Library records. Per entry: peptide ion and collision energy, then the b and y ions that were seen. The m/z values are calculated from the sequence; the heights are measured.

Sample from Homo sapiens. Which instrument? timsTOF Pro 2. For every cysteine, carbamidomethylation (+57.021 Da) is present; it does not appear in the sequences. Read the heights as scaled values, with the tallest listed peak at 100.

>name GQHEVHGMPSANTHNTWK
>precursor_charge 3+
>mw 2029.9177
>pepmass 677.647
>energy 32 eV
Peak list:
373.172 80 = b7(2+)
438.693 76 = b8(2+)
529.754 97 = y9(2+)
530.735 100 = b10(2+)
786.389 68 = y6
876.378 76 = b8
900.432 46 = y7
1245.543 33 = b12

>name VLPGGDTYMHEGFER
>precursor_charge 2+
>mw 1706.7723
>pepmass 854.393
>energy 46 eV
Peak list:
304.162 61 = y2
451.230 95 = y3
508.251 63 = y4
637.294 74 = y5
774.353 61 = y6
803.393 41 = b8
905.393 63 = y7
1068.457 48 = y8
1169.504 13 = y9
1398.574 100 = y12
1495.627 74 = y13

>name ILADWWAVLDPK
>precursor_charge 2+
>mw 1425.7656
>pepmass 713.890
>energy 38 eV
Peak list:
244.166 89 = y2
359.193 38 = y3
472.277 81 = y4
571.345 94 = y5
642.382 100 = y6
828.461 58 = y7
1200.605 65 = y10
1313.689 17 = y11

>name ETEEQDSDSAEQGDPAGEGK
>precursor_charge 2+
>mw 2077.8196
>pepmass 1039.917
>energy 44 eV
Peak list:
360.140 74 = b3
390.198 76 = y4
461.235 16 = y5
558.288 100 = y6
617.241 80 = b5
673.315 52 = y7
730.337 62 = y8
732.268 88 = b6
858.395 99 = y9
934.327 71 = b8
987.438 48 = y10
1021.359 77 = b9
1058.475 36 = y11
1092.396 55 = b10
1145.507 34 = y12
1221.439 66 = b11
1260.534 34 = y13
1347.566 38 = y14
1349.498 35 = b12
1462.593 25 = y15

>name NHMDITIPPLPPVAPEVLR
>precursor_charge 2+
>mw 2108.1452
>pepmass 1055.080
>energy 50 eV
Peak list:
383.150 43 = b3
498.177 87 = b4
611.261 60 = b5
712.308 69 = b6
825.392 72 = b7
922.445 88 = b8
977.578 21 = y9
1090.662 67 = y10
1132.582 58 = b10
1187.715 100 = y11
1284.767 43 = y12
1397.851 84 = y13
1425.756 69 = b13
1593.846 41 = b15

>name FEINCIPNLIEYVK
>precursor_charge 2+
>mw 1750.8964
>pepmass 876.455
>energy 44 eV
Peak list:
277.118 40 = b2
390.202 39 = b3
409.245 39 = y3
504.245 33 = b4
538.287 23 = y4
651.371 30 = y5
664.276 38 = b5
777.360 31 = b6
878.498 25 = y7
975.551 100 = y8
1088.635 52 = y9
1248.666 35 = y10
1362.709 21 = y11

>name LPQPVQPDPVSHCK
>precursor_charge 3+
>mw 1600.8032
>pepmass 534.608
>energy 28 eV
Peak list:
307.143 23 = y2
339.203 19 = b3
364.181 76 = y6(2+)
436.255 27 = b4
444.202 28 = y3
470.221 40 = y8(2+)
531.234 19 = y4
535.324 22 = b5
630.303 8 = y5
632.311 39 = y11(2+)
663.382 32 = b6
727.356 100 = y6
728.356 26 = b13(2+)
842.383 24 = y7
875.462 38 = b8
939.435 28 = y8
1166.562 33 = y10

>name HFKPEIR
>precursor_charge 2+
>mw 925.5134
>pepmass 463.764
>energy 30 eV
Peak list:
285.135 51 = b2
288.203 63 = y2
417.246 20 = y3
514.298 100 = y4
642.393 49 = y5
789.462 70 = y6

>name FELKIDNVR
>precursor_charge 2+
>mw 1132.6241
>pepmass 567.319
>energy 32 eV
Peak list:
503.257 75 = y4
518.297 47 = b4
631.381 39 = b5
744.436 100 = y6
746.408 41 = b6
857.520 64 = y7
986.563 53 = y8

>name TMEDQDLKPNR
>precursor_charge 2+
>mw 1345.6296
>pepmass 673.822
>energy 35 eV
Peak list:
289.162 100 = y2
386.215 66 = y3
514.310 61 = y4
627.394 71 = y5
720.250 59 = b6
742.421 32 = y6
870.479 92 = y7
985.506 68 = y8
1114.549 46 = y9
1245.589 16 = y10